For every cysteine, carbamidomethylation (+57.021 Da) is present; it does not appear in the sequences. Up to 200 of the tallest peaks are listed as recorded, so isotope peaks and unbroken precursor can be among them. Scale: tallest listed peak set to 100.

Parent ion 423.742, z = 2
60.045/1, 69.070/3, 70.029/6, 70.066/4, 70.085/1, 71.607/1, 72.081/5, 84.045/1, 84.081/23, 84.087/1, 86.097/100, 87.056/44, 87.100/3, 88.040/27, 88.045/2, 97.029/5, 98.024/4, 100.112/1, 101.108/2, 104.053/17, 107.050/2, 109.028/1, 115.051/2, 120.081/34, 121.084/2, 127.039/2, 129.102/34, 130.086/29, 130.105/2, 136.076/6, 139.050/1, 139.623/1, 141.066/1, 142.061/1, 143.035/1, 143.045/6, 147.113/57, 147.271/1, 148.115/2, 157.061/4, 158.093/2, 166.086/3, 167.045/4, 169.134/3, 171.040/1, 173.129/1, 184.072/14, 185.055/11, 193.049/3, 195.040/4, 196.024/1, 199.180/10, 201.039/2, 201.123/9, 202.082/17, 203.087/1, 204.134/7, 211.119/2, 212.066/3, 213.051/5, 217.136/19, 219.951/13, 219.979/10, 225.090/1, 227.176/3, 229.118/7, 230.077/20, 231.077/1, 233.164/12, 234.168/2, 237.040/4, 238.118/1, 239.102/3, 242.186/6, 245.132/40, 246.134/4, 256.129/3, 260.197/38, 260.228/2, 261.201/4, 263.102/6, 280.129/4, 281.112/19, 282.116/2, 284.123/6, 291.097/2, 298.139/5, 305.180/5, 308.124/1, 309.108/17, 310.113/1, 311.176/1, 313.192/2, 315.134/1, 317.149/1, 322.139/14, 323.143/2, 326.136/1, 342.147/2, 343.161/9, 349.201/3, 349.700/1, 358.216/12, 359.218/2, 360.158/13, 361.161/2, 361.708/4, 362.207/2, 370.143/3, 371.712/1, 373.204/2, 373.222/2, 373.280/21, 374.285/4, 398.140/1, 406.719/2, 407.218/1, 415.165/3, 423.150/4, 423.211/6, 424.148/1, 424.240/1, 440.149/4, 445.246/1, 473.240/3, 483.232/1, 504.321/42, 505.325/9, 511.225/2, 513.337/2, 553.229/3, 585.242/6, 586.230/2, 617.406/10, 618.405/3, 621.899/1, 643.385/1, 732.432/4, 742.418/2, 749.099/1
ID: NDLILMK
Probability correct: 55%
Runners-up: NDLIMLK, 25%
The peaks leave doubt about the order of one residue pair.
Observed mass: 845.469 Da
What each peak is (best match): 147.113 y1, 504.321 y4, 617.406 y5, 732.432 y6, 230.077 b2, 343.161 b3, 129.102 y1-H2O, 130.086 y1-NH3, 212.066 b2-H2O, 213.051 b2-NH3, 326.136 b3-NH3, 87.056 a1, 202.082 a2, 358.216 internal-ILM, 84.081 immonium K-NH3, 86.097 immonium L/I, 88.040 immonium D, 101.108 immonium K, 104.053 immonium M, 87.100 immonium L/I M+1, 130.105 y1-H2O M+1, 148.115 y1 M+1, 203.087 a2 M+1, 359.218 internal-ILM M+1, 505.325 y4 M+1, 618.405 y5 M+1

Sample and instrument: The sample was prepared from Plasmodium falciparum 3D7. Digestion of the proteins employed trypsin. Run on Q Exactive HF, fragmented with HCD.